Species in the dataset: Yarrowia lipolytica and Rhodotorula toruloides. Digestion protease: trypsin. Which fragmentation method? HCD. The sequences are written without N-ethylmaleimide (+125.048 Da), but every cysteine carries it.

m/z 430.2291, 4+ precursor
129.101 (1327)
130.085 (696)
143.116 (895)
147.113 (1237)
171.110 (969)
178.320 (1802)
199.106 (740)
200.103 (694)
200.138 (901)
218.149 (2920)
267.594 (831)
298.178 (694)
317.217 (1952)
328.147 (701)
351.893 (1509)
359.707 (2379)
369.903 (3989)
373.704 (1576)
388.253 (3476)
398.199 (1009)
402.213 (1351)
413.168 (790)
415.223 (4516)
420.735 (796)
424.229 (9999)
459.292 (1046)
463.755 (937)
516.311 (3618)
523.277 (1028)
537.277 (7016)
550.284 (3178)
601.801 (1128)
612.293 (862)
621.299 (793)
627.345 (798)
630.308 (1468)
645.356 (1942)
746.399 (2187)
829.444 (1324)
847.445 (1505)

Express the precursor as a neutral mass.
In daltons, 1716.887, from (m/z − 1.00728) × 4.

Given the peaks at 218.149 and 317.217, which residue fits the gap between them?
Subtraction gives 99.068, which matches the residue mass of valine (V) (99.068).

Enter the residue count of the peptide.
17 amino acid residues.

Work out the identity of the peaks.
y1 (147.11); y2 (218.15); y3 (317.22); y4 (388.25); y5 (459.29); y6 (516.31); y7 (645.36); b2 (200.10); b5 (550.28); b7 (746.40); b7++ (373.70); b8 (847.45); b8++ (424.23); b10++ (537.28); b11++ (601.80); b12++ (630.31); y1-H2O (129.10); y1-NH3 (130.09); y2-H2O (200.14); y7-H2O (627.35); b8-H2O (829.44); b8-H2O++ (415.22); b9-H2O++ (463.76); b12-H2O++ (621.30); int(AV-CO) (143.12); int(AV) (171.11); int(TP) (199.11); int(PVT) (298.18); int(TPE) (328.15); int(PEEG) (413.17)

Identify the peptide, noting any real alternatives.
AQGRHPVTPEEGAAVAK
Estimated confidence: high, 99%
Lower-ranked matches: none found

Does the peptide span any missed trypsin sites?
1, located after R4.